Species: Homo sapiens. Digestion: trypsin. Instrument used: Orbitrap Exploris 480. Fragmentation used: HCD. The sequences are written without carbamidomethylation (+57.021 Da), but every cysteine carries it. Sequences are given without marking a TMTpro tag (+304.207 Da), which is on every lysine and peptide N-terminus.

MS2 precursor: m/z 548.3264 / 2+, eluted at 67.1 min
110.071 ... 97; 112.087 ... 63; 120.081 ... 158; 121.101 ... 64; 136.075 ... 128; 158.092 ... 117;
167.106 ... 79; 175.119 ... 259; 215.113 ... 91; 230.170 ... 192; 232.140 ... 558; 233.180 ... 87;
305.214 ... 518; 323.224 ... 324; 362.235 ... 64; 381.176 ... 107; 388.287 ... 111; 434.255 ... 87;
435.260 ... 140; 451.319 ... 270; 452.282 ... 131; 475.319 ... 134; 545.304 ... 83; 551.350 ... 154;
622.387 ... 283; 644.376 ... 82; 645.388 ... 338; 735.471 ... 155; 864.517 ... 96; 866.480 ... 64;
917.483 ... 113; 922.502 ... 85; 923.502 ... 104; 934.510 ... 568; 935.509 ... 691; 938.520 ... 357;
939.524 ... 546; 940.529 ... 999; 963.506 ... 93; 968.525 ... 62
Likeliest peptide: FVALEGR, probability 0.99
PTMs: only the fixed ones
Mass error: -2.4 ppm
Matched intensity: 32%
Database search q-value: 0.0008
Taxon: Homo sapiens
Precursor neutral mass: 1094.638 Da
Marked peaks: imm R-17 at 112.087 | imm F at 120.081 | y1-17 at 158.092 | y1 at 175.119 | y2-17 at 215.113 | y2 at 232.140 | tag ion at 305.214 | b1 at 452.282 | y5 at 545.304 | b2 at 551.350 | b3 at 622.387 | y6 at 644.376 | b4 at 735.471 | b5 at 864.517